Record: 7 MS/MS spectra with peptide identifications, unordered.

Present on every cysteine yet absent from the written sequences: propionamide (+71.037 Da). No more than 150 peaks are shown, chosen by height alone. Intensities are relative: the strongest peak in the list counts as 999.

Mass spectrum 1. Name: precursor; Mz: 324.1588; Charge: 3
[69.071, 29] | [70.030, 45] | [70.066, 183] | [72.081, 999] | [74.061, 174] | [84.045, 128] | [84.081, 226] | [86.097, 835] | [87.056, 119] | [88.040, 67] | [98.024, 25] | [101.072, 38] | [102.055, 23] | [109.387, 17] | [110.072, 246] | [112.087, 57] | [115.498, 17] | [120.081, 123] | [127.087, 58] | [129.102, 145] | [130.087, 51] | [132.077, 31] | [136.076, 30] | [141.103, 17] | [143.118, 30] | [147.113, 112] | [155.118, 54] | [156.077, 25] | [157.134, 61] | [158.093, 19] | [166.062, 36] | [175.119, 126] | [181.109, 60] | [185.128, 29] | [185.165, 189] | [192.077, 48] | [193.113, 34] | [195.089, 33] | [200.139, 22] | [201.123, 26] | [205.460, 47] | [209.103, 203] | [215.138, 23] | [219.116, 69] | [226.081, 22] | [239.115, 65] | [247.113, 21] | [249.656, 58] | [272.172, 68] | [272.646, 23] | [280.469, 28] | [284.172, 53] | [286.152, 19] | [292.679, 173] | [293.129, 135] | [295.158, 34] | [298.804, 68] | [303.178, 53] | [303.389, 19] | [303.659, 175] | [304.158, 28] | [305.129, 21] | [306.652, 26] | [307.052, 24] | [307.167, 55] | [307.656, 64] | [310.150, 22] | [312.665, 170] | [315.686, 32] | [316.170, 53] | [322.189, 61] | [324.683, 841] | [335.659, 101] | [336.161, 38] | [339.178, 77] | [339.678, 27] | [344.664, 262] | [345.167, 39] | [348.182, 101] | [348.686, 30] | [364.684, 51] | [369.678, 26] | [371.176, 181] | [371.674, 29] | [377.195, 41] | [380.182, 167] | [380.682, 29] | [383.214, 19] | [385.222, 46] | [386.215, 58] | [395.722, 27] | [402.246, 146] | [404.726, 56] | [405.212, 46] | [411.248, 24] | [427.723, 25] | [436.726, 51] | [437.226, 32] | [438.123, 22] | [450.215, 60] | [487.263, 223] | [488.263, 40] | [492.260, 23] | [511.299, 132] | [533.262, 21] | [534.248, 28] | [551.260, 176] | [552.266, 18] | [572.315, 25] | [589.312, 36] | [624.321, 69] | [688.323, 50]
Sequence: NQDDLTHK
Confidence: confident
Theoretical neutral mass: 969.4516 Da; Precursor error: +3.1 ppm; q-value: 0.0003; Organism: Homo sapiens; Measured neutral mass: 969.455 Da
Marked peaks: 74.061 y1 2+, 84.045 immonium Q-NH3, 84.081 immonium K-NH3, 86.097 immonium L/I, 87.056 a1, 88.040 immonium D, 101.072 immonium Q, 110.072 immonium H, 129.102 y1-H2O, 130.087 y1-NH3, 147.113 y1, 193.113 y3 2+, 226.081 b2-NH3, 249.656 y4 2+, 284.172 y2, 307.167 y5 2+, 364.684 y6 2+, 385.222 y3

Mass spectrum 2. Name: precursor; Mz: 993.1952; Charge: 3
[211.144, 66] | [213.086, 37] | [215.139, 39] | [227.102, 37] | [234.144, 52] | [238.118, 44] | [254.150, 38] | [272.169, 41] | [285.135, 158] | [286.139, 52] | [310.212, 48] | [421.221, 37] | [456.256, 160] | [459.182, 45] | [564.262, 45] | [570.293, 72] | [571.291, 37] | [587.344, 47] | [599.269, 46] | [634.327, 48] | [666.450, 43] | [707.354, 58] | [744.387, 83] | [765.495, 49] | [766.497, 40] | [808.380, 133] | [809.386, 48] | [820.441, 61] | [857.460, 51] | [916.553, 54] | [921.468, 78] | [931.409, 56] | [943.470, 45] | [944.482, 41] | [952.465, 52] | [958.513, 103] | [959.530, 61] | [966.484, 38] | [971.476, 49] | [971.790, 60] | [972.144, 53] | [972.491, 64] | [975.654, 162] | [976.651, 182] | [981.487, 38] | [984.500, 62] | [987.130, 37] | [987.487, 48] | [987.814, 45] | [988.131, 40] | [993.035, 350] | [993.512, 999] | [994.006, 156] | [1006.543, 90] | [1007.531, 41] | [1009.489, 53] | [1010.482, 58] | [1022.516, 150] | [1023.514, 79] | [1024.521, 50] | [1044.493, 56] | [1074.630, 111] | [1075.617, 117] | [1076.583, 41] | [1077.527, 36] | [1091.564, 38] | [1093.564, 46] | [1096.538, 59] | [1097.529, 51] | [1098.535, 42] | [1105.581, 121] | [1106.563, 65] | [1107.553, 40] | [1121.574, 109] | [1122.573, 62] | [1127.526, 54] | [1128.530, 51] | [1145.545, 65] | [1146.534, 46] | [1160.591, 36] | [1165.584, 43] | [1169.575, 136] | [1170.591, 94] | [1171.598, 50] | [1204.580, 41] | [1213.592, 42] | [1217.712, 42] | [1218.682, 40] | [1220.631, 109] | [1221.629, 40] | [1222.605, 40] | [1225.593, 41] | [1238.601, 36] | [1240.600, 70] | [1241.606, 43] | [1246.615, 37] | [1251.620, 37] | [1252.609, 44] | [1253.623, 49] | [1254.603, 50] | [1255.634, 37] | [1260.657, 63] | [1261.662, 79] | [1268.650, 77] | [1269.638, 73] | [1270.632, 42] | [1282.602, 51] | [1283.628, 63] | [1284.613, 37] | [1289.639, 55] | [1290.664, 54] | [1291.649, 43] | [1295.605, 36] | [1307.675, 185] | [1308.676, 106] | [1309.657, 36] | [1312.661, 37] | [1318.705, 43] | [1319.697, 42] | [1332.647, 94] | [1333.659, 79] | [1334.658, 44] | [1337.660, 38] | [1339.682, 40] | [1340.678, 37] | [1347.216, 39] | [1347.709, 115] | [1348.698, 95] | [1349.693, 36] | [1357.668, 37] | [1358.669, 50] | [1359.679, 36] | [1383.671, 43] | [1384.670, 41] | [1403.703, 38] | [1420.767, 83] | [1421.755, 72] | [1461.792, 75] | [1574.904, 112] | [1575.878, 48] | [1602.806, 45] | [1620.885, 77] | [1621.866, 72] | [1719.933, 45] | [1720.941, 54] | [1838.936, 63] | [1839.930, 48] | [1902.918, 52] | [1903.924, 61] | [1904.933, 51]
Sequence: FHCTEEILTIVSLLSVDSVLHNPPSR
Confidence: confident
Theoretical neutral mass: 2976.5379 Da; Precursor error: +8.7 ppm; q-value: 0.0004; Organism: Homo sapiens; Measured neutral mass: 2976.564 Da
Marked peaks: 285.135 b2, 286.139 b2 iso1, 456.256 y4, 459.182 b3, 564.262 b9-H2O 2+, 570.293 y5, 571.291 y5 iso1, 707.354 y6, 820.441 y7, 931.409 b7, 1006.543 y9, 1044.493 b8, 1121.574 y10, 1122.573 y10 iso1, 1127.526 b9-H2O, 1128.530 b9-H2O iso1, 1145.545 b9, 1220.631 y11, 1221.629 y11 iso1, 1240.600 b10-H2O, 1241.606 b10-H2O iso1, 1261.662 b22 2+, 1289.639 y12-H2O, 1290.664 y12-NH3, 1307.675 y12, 1308.676 y12 iso1, 1339.682 b11-H2O, 1340.678 b11-H2O iso1, 1347.216 y24 2+, 1347.709 y24 2+ iso1, 1357.668 b11, 1358.669 b11 iso1, 1359.679 b11 iso2, 1403.703 y13-NH3, 1420.767 y13, 1620.885 y15, 1719.933 y16, 1720.941 y16 iso1, 1838.936 b16-H2O, 1839.930 b16-H2O iso1

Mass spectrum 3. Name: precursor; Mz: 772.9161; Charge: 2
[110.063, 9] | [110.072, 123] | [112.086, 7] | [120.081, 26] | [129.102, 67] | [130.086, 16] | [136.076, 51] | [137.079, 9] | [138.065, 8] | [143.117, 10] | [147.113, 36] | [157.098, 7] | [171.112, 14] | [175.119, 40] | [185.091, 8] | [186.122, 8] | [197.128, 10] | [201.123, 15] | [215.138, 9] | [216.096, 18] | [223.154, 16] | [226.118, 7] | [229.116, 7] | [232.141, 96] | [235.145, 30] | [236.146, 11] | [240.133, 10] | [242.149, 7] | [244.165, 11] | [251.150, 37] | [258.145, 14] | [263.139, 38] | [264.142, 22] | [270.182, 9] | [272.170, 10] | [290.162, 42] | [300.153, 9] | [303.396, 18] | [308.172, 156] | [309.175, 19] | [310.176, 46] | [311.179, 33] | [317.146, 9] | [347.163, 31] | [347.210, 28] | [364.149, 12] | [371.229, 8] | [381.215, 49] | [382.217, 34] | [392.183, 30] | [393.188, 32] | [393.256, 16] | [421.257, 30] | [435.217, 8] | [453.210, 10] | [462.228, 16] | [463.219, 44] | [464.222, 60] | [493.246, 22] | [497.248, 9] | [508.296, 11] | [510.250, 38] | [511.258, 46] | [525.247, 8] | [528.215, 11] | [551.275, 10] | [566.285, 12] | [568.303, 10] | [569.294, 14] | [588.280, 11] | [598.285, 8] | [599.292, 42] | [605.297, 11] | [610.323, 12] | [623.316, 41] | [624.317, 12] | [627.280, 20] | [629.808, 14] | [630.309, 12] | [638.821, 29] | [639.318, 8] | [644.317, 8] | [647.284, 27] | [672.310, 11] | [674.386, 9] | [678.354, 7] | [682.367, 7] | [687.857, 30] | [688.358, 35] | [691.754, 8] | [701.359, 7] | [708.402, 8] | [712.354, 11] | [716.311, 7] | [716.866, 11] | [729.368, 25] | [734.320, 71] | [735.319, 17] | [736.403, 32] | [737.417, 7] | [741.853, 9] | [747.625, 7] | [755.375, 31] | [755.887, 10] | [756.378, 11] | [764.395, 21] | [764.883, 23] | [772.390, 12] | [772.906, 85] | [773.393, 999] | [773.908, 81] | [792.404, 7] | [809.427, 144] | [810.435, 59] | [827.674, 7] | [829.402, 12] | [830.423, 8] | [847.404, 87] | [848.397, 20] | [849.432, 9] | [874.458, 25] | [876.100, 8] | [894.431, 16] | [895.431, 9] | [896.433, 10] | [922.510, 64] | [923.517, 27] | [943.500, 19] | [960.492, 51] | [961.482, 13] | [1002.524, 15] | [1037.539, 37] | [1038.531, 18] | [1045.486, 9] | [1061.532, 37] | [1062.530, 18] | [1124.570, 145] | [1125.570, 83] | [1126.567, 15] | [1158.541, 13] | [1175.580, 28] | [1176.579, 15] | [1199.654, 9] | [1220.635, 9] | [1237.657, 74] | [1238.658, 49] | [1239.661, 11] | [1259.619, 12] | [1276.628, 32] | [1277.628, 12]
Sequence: GLHLSDIPIHDATR
Confidence: confident
Theoretical neutral mass: 1543.8107 Da; Precursor error: +4.5 ppm; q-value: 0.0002; Organism: Homo sapiens; Measured neutral mass: 1543.818 Da
Marked peaks: 110.072 immonium H, 112.086 immonium R-NH3, 143.117 a2, 171.112 b2, 175.119 y1, 290.162 b3-H2O, 308.172 b3, 309.175 b3 iso1, 421.257 b4, 453.210 internal HLSD, 462.228 y4, 599.292 y5, 610.323 y11-H2O 2+, 623.316 b6, 624.317 b6 iso1, 687.857 y12 2+, 688.358 y12 2+ iso1, 708.402 a7, 736.403 b7, 764.395 p-NH3 2+, 792.404 y7-NH3, 809.427 y7, 810.435 y7 iso1, 922.510 y8, 923.517 y8 iso1, 1037.539 y9, 1124.570 y10, 1125.570 y10 iso1, 1126.567 y10 iso2, 1220.635 y11-NH3, 1237.657 y11, 1238.658 y11 iso1, 1239.661 y11 iso2

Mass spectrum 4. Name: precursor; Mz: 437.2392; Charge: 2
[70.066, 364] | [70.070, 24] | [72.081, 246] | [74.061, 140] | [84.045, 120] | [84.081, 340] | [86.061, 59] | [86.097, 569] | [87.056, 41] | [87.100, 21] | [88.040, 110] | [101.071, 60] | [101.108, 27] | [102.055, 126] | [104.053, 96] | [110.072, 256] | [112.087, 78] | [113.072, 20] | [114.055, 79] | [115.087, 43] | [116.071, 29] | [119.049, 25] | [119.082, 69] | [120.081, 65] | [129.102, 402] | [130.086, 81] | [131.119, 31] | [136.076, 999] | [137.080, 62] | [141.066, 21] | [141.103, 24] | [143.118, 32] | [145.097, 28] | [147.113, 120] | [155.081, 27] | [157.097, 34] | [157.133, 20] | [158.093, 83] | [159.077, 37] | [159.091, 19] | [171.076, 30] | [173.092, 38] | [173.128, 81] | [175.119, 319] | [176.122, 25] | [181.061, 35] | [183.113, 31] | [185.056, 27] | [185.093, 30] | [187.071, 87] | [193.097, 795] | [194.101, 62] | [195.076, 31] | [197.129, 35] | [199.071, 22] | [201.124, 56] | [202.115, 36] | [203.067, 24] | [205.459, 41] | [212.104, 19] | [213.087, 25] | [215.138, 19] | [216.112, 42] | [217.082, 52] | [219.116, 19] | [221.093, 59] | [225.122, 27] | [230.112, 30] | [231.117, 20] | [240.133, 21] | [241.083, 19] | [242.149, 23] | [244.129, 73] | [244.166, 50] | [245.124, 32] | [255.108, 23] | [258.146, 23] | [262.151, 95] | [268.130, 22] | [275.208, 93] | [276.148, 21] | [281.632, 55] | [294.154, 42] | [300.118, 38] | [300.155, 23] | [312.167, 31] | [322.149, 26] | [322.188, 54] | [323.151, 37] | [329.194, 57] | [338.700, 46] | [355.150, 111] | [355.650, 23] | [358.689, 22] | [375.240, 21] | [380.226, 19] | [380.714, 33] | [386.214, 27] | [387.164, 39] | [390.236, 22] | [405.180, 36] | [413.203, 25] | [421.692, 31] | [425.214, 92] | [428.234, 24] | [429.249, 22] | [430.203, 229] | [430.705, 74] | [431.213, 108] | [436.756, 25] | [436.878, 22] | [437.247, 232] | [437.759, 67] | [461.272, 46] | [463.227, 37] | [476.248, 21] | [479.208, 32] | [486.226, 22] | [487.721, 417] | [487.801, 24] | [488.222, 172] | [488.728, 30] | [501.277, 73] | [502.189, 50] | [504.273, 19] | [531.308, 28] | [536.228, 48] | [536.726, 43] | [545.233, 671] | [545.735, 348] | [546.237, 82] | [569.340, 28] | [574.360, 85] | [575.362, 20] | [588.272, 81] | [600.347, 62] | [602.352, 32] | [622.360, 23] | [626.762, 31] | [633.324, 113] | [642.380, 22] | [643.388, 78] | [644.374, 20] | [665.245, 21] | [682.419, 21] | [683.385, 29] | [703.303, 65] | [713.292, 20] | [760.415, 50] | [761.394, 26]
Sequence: (ac)-AGELADKK
Confidence: probable
Theoretical neutral mass: 872.4603 Da; Precursor error: +4.0 ppm; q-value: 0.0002; Organism: Homo sapiens; Measured neutral mass: 872.464 Da
Marked peaks: 84.045 immonium E-H2O, 84.081 immonium K-NH3, 86.061 a1, 86.097 immonium L/I, 87.100 immonium L/I iso1, 88.040 immonium D, 101.108 immonium K, 102.055 immonium E, 114.055 b1, 129.102 y1-H2O, 130.086 y1-NH3, 147.113 y1, 171.076 b2, 275.208 y2, 300.118 b3, 380.714 y7 2+, 390.236 y3, 413.203 b4, 428.234 p-H2O 2+, 461.272 y4, 574.360 y5, 575.362 y5 iso1, 760.415 y7

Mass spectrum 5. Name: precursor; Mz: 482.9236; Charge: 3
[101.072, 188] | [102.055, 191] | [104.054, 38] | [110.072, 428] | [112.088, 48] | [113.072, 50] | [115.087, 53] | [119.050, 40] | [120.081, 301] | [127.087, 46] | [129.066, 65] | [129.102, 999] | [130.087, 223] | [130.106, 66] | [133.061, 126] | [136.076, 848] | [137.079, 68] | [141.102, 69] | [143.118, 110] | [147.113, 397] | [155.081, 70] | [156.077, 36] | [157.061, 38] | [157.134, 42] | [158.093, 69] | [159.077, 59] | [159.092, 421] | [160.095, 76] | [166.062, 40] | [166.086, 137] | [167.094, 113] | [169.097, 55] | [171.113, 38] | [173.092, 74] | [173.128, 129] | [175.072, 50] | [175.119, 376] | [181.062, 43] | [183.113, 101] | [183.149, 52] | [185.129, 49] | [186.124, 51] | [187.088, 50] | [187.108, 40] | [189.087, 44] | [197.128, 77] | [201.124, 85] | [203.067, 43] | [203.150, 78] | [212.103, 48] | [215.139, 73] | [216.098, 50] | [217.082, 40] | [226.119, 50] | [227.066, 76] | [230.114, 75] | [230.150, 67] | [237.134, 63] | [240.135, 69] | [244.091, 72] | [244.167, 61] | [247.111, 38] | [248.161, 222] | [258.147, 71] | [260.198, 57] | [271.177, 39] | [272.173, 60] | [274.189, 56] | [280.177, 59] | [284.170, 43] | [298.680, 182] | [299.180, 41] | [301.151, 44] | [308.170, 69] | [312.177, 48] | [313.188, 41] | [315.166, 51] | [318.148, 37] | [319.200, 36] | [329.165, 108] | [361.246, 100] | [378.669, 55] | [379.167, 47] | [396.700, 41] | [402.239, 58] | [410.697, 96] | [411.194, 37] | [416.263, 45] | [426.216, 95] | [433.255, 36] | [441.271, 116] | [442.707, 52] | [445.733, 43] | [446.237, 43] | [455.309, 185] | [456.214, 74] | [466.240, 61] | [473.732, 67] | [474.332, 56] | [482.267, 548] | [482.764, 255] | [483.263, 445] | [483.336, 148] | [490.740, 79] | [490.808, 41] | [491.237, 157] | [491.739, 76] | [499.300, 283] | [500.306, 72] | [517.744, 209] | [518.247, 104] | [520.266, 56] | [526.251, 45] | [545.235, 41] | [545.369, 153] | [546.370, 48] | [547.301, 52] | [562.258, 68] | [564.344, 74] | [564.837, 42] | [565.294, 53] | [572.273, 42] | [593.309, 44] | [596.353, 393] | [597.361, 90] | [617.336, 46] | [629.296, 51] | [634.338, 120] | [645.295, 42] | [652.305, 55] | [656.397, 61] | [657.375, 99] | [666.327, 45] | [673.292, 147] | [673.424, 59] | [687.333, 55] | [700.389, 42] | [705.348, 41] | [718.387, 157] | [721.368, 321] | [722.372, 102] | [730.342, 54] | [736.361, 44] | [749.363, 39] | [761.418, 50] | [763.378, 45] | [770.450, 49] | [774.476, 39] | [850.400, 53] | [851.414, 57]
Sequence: GERDSQTQAILTK
Confidence: probable
Theoretical neutral mass: 1445.7474 Da; Precursor error: +1.1 ppm; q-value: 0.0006; Organism: Homo sapiens; Measured neutral mass: 1445.749 Da
Marked peaks: 101.072 immonium Q, 102.055 immonium E, 112.088 immonium R-NH3, 129.102 y1-H2O, 130.087 y1-NH3, 130.106 y1-H2O iso1, 147.113 y1, 159.077 a2, 230.150 y2-H2O, 248.161 y2, 361.246 y3, 378.669 b7-H2O 2+, 474.332 y4, 545.235 b5, 545.369 y5, 546.370 y5 iso1, 645.295 a6, 656.397 y6-NH3, 673.292 b6, 673.424 y6, 774.476 y7

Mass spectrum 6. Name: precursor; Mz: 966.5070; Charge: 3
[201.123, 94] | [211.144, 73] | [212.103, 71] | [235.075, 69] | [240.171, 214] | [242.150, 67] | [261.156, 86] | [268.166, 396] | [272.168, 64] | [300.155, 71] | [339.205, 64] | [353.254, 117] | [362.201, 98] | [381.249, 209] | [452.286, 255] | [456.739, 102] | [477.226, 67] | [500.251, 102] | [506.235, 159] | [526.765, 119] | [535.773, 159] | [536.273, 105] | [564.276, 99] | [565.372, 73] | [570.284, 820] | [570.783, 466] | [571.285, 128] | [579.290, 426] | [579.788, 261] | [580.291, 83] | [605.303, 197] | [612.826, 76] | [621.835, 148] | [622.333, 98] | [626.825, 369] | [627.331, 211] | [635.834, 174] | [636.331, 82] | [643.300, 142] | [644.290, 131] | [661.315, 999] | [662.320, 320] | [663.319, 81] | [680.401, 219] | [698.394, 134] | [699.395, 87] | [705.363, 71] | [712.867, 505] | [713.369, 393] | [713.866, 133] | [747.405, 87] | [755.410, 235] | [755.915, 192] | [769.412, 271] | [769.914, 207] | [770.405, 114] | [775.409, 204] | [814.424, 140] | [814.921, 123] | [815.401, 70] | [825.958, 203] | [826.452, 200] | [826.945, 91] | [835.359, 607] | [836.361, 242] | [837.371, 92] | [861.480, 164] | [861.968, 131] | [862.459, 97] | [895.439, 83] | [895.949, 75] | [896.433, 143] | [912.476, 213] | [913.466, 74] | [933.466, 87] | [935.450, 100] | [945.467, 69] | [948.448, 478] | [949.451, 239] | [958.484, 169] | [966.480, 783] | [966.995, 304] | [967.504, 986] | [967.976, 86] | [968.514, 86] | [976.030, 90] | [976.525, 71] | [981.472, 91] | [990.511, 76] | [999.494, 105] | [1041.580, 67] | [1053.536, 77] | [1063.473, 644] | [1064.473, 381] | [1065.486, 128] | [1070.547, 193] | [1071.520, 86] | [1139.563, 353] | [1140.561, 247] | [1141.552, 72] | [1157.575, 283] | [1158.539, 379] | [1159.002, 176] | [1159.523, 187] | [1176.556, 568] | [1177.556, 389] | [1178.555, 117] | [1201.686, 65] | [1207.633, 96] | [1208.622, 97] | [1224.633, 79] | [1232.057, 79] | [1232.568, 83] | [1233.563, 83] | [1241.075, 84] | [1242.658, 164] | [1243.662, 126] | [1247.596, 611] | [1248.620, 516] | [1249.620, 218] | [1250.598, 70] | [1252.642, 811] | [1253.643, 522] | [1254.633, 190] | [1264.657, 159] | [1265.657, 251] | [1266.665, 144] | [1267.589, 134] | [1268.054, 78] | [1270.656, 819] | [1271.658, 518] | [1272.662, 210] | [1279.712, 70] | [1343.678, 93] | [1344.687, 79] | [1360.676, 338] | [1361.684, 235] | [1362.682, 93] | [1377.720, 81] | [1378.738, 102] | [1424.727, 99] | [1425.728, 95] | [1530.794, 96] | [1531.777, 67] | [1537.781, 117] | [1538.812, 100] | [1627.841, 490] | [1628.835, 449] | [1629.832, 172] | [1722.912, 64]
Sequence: (pyro)-QVASHVGLHSASIPGILALDLCPSDTNK
Confidence: confident
Theoretical neutral mass: 2896.4753 Da; Precursor error: +8.2 ppm; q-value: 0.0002; Organism: Homo sapiens; Measured neutral mass: 2896.499 Da
Marked peaks: 201.123 internal SI, 211.144 internal IP, 261.156 y2, 268.166 internal IPG, 300.155 internal ALD, 362.201 y3, 381.249 internal IPGI, 452.286 internal PGILA, 456.739 b9 2+, 477.226 y4, 500.251 b10 2+, 506.235 b5, 526.765 b11-H2O 2+, 535.773 b11 2+, 536.273 b11 2+ iso1, 565.372 internal PGILAL, 570.284 b12-H2O 2+, 570.783 b12-H2O 2+ iso1, 571.285 b12-H2O 2+ iso2, 579.290 b12 2+, 579.788 b12 2+ iso1, 580.291 b12 2+ iso2, 605.303 b6, 626.825 b13-H2O 2+, 627.331 b13-H2O 2+ iso1, 635.834 b13 2+, 636.331 b13 2+ iso1, 643.300 y6-H2O, 644.290 y6-NH3, 661.315 y6, 662.320 y6 iso1, 663.319 y6 iso2, 712.867 b15 2+, 713.369 b15 2+ iso1, 713.866 b15 2+ iso2, 769.412 b16 2+, 769.914 b16 2+ iso1, 775.409 b8, 814.424 y15 2+, 814.921 y15 2+ iso1, 825.958 b17 2+, 826.452 b17 2+ iso1, 835.359 y7, 836.361 y7 iso1, 837.371 y7 iso2, 861.480 b18 2+, 861.968 y16-H2O 2+, 862.459 y16-NH3 2+, 895.439 b9-NH3, 912.476 b9, 948.448 y8, 949.451 y8 iso1, 999.494 b10, 1053.536 y20-NH3 2+, 1063.473 y9, 1064.473 y9 iso1, 1070.547 b11, 1139.563 b12-H2O, 1140.561 b12-H2O iso1, 1157.575 b12, 1158.539 y10-H2O, 1159.523 y10-NH3, 1176.556 y10, 1177.556 y10 iso1, 1178.555 y10 iso2, 1242.658 a13, 1243.662 a13 iso1, 1247.596 y11, 1252.642 b13-H2O, 1253.643 b13-H2O iso1, 1270.656 b13, 1271.658 b13 iso1, 1272.662 b13 iso2, 1360.676 y12, 1361.684 y12 iso1, 1362.682 y12 iso2, 1424.727 b15, 1425.728 b15 iso1, 1530.794 y14, 1627.841 y15, 1628.835 y15 iso1, 1629.832 y15 iso2, 1722.912 y16-H2O

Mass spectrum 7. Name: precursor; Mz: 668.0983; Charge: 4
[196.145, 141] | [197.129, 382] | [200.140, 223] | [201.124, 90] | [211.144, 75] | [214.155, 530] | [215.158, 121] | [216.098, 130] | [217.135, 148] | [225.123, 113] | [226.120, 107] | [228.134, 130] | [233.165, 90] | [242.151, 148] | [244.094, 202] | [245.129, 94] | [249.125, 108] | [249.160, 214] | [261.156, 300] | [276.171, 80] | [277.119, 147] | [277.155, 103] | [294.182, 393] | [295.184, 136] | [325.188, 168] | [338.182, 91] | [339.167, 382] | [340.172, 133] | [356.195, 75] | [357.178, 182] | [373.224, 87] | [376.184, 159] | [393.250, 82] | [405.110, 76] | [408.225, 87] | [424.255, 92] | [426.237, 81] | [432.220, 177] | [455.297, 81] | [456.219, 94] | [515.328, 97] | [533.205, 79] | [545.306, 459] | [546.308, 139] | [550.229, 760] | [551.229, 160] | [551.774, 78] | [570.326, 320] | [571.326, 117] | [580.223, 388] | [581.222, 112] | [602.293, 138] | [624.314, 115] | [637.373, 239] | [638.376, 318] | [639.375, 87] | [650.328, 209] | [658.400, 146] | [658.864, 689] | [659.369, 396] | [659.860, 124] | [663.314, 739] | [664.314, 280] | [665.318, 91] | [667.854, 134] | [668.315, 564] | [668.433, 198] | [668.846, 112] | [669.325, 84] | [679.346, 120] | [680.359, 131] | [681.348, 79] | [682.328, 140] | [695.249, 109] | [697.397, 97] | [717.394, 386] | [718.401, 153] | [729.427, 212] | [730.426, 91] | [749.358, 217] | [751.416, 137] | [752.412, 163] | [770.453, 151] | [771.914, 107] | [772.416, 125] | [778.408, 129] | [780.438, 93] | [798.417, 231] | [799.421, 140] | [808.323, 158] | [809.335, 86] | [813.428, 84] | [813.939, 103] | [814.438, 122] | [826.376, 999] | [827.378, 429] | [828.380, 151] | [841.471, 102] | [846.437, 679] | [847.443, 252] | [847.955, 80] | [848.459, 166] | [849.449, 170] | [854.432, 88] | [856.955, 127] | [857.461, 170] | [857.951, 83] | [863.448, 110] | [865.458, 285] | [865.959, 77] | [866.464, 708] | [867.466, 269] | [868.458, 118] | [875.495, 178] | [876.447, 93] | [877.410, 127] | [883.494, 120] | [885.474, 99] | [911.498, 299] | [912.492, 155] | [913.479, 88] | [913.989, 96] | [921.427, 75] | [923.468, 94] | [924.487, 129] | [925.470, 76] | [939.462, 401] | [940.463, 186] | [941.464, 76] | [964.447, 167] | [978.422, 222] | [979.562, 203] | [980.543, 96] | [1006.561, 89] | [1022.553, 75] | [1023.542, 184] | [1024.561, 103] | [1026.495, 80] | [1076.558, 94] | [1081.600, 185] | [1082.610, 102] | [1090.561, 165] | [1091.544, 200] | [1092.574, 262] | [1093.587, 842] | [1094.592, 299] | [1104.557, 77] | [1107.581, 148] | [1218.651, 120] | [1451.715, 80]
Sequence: KVNIDFEPFKPINTSLYLCDNK
Confidence: confident
Theoretical neutral mass: 2668.3571 Da; Precursor error: +2.6 ppm; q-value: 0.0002; Organism: Homo sapiens; Measured neutral mass: 2668.364 Da
Marked peaks: 211.144 b2-NH3, 261.156 y2, 277.155 b5-NH3 2+, 325.188 b3-NH3, 373.224 internal PFK, 376.184 y3, 426.237 internal PINT, 455.297 b4, 533.205 y4-NH3, 550.229 y4, 551.229 y4 iso1, 570.326 b5, 571.326 b5 iso1, 663.314 y5, 664.314 y5 iso1, 665.318 y5 iso2, 717.394 b6, 718.401 b6 iso1, 771.914 b13 2+, 772.416 b13 2+ iso1, 813.939 b14-NH3 2+, 814.438 b14-NH3 2+ iso1, 826.376 y6, 827.378 y6 iso1, 828.380 y6 iso2, 846.437 b7, 847.443 b7 iso1, 856.955 b15-H2O 2+, 857.461 b15-H2O 2+ iso1, 925.470 b8-H2O, 939.462 y7, 940.463 y7 iso1, 941.464 y7 iso2, 1026.495 y8, 1090.561 b9, 1218.651 b10, 1451.715 y12

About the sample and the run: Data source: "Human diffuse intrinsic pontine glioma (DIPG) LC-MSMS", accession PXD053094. Source organism: Homo sapiens. The study examines how H3.3K27M oncohistones drive CREB5/ID1 expression to sustain stem-like states in diffuse intrinsic pontine glioma cells, and how CREB5 cooperates with BRG1. Flag-tag immunoprecipitation coupled with mass spectrometry was used to identify interaction partners of a Flag-tagged bait, compared with an empty-vector control. Experimental condition: material: anti-Flag immunoprecipitate from whole-cell lysate; extract: Flag affinity pull-down, SDS-PAGE gel bands. Digestion of the proteins employed trypsin. The fragmentation method was HCD, and the measurements were made on Q Exactive HF.